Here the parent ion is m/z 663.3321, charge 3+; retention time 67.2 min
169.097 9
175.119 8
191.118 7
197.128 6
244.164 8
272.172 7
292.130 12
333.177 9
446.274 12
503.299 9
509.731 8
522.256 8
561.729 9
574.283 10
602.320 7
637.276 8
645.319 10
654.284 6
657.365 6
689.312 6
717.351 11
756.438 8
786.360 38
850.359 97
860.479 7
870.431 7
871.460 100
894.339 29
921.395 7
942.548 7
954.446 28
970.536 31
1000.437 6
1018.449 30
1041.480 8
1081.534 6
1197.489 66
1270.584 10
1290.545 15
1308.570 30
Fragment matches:
ion	m/z
b9	871.460
y8	850.359
y8-CH4SO	786.360
b10	970.536
y10	1018.449
y10-CH4SO	954.446
b4	446.274
y6-CH4SO	574.283
y3	333.177
b5	503.299
b2-NH3	169.097
b8	756.438
y10 2+	509.731
y9	921.395
b7	657.365
internal VP	197.128
y7-CH4SO	689.312
y10-H2O	1000.437
Suggested sequence: KGFIGPGVDVPAPDM[Oxidation]GTGEK, probability 0.90
Modifications: oxidation on M15 | Molecular formula: C87H138N22O29S | Mass error: +1.2 ppm | Explained intensity: 60% | Backbone bonds with an ion: 9 of 19 | From protein: glutamate dehydrogenase [NAD(P)(+)] (g.38280, A0A1B6EWB4) | Location: 198-217 | Measured neutral mass: 1986.974 Da

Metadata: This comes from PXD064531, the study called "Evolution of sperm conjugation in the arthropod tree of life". The study traces how sperm conjugation evolved across arthropods and uses comparative proteomics of spermatostyles (sperm conjugate structures) from true bugs to test for molecular convergence with beetles. Spermatostyles pooled from several males were prepared in two replicate samples per species, each split into four gel slices. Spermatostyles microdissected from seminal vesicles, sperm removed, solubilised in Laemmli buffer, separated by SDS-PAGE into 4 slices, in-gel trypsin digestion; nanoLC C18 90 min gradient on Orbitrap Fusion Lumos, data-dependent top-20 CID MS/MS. Recorded for this sample: organism: Cuerna striata; material: spermatostyles (pooled from several males); extract: SDS-PAGE gel slice, in-gel tryptic digest; fraction: gel slice 2. The enzyme used for digestion was trypsin. Instrument | Orbitrap Fusion Lumos.